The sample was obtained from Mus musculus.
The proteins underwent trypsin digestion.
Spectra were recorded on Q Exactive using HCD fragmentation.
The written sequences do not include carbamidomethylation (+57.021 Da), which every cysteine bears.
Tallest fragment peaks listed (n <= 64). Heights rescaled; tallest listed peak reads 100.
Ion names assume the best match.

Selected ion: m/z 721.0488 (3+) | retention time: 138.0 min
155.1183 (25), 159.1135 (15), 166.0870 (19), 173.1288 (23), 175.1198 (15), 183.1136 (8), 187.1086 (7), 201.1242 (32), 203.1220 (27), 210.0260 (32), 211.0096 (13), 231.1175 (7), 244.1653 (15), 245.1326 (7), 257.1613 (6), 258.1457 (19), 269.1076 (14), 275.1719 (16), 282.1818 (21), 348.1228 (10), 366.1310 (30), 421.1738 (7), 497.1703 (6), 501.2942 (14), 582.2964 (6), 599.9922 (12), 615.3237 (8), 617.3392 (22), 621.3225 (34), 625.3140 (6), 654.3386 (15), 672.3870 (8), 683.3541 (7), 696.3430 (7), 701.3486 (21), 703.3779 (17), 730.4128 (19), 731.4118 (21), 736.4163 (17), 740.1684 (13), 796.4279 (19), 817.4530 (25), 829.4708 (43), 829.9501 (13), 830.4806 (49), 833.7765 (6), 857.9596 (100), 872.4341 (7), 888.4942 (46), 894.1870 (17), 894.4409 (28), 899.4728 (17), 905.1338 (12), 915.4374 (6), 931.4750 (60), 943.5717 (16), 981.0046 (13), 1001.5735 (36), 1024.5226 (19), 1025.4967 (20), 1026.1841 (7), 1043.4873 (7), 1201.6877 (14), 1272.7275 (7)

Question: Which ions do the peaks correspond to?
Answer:
857.9596: y17++
931.4750: y18++
888.4942: y8
1001.5735: y9
621.3225: y18+++
201.1242: b2
817.4530: y7
173.1288: a2
617.3392: y5
282.1818: b3-H2O
258.1457: y2-NH3
1024.5226: y20++
736.4163: y14++
899.4728: y18-CH4SO++
275.1719: y2
654.3386: y19+++
159.1135: int SV-CO
1201.6877: y11
501.2942: y9++
981.0046: y19++
183.1136: b2-H2O
672.3870: y13++
187.1086: int SV
1272.7275: y12
683.3541: y20+++
1043.4873: b11-H2O
257.1613: y2-H2O

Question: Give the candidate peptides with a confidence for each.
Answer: ISVM[Oxidation]GGEQAATVLATVARDQK
Reliability: confident